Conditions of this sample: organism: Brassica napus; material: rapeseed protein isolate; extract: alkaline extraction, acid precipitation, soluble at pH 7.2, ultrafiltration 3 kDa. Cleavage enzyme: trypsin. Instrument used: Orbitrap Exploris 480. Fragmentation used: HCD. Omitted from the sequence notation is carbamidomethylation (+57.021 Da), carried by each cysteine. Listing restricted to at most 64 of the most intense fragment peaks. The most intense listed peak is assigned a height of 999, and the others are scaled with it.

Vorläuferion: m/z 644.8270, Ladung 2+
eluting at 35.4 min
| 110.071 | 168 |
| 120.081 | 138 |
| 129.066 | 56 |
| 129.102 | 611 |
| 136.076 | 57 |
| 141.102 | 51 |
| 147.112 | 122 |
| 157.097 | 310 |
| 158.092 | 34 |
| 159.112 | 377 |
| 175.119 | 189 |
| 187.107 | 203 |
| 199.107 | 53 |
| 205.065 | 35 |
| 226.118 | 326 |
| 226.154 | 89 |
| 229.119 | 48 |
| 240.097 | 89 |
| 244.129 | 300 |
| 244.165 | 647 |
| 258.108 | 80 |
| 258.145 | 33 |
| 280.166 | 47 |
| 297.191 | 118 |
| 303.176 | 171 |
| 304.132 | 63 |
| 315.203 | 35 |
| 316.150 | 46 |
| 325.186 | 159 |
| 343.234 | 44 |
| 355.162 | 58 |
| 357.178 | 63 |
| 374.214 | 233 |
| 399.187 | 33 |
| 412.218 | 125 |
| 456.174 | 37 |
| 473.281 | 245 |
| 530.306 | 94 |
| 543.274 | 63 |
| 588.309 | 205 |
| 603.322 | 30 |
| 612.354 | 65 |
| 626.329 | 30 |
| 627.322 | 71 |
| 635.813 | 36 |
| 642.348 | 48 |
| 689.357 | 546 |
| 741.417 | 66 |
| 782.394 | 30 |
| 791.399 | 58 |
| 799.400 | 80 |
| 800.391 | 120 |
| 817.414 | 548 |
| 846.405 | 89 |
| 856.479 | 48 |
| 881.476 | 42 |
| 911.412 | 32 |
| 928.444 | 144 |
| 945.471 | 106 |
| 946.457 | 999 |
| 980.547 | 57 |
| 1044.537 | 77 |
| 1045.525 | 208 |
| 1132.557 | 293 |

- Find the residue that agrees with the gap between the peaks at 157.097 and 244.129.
  The gap comes to 87.032. The residue that fits is serine (S), residue mass 87.032.

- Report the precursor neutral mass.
  1287.639 Da, calculated as (m/z − 1.00728) × 2.

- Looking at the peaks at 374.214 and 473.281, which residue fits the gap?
  The difference is 99.067, which corresponds to valine (V), residue mass 99.068.

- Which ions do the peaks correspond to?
  175.119: y1 +R, 303.176: y3 +GA, 374.214: y4 +A, 473.281: y5 +V, 588.309: y6 +D, 689.357: y7 +T, 817.414: y8 +Q, 946.457: y9 +E, 1045.525: y10 +V, 1132.557: y11 +S, 157.097: b2 +GV, 244.129: b3 +S, 158.092: y1-NH3, 799.400: y8-H2O, 800.391: y8-NH3, 928.444: y9-H2O, 226.118: b3-H2O, 325.186: b4-H2O, 129.102: a2, 129.066: internal-AG, 159.112: internal-VS-CO, 187.107: internal-VS, 229.119: internal-VE, 240.097: internal-EQ-H2O, 258.108: internal-EQ, 316.150: internal-SVE, 357.178: internal-VEQ

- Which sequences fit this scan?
  GVSVEQTDVAGAR
Estimated probability: 0.99
Other contenders: n/a

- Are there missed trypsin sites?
  None.

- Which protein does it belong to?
  (rape) hypothetical protein (BnaC03g42830D, A0A078GCV2, Brassica napus), residues 85 to 97; the same sequence is also encoded elsewhere (other genes: 1).

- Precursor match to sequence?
  By calculation the m/z is 644.8282, which means an error of -1.9 ppm.